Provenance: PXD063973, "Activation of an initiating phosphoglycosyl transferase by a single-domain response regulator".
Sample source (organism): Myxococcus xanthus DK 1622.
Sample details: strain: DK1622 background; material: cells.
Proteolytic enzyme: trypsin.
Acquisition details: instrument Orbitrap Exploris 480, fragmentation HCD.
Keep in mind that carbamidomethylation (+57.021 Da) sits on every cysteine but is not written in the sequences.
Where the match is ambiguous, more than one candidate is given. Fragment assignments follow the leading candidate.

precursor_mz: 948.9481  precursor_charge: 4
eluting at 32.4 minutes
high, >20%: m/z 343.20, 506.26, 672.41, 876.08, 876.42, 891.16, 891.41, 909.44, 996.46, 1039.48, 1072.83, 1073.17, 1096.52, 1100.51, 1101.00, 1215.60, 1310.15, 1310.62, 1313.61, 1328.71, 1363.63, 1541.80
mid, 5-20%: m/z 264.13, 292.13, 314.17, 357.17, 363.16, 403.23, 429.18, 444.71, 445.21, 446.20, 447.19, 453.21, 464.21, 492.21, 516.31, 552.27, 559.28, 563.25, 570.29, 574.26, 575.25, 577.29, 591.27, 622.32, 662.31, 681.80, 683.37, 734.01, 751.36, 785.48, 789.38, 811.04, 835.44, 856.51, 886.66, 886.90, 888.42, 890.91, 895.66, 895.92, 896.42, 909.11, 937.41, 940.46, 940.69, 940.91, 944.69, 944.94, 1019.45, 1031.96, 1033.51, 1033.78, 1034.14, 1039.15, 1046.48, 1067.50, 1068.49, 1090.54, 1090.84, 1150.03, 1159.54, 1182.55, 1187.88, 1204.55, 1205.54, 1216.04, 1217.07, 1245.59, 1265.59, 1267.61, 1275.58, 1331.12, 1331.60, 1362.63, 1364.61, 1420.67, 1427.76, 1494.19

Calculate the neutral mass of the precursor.
Applying (m/z − 1.00728) × 4 yields 3791.763 Da.

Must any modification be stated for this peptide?
No, nothing to report.

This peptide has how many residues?
Number of residues: 35.

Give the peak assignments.
622.32 = y_6; 751.36 = y_7; 888.42 = y_8; 444.71 = y_8^2; 1019.45 = y_9; 574.26 = y_11^2; 1204.55 = y_12; 1275.58 = y_13; 1362.63 = y_14; 681.80 = y_14^2; 1031.96 = y_20^2; 1100.51 = y_21^2; 734.01 = y_21^3; 1150.03 = y_22^2; 1313.61 = y_25^2; 876.08 = y_25^3; 909.11 = y_26^3; 1420.67 = y_27^2; 1494.19 = y_28^2; 996.46 = y_28^3; 1039.15 = y_29^3; 1072.83 = y_30^3; 1096.52 = y_31^3; 343.20 = b_3; 506.26 = b_4; 577.29 = b_5; 1068.49 = b_9; 1159.54 = b_20^2; 559.28 = b_5-18; 789.38 = b_7-17; 944.69 = precursor-17^4; 363.16 = QYA internal; 464.21 = QYAT internal; 492.21 = TQFD internal; 876.42 = y_25^3 13C; 909.44 = y_26^3 13C; 944.94 = precursor-17^4 13C; 1039.48 = y_29^3 13C; 1073.17 = y_30^3 13C; 1363.63 = y_14 13C

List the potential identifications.
TLQYATQFDVPVMVHEEDLTLSAGGAMHEGTTSTR [0.99]
Probable second peptide in the scan: EVQGGVLDDEALGVIEVR [z=2] - 357.17 = b_3; 403.23 = y_3; 516.31 = y_4; 570.29 = b_6; 672.41 = y_6; 683.37 = b_7; 1328.71 = y_12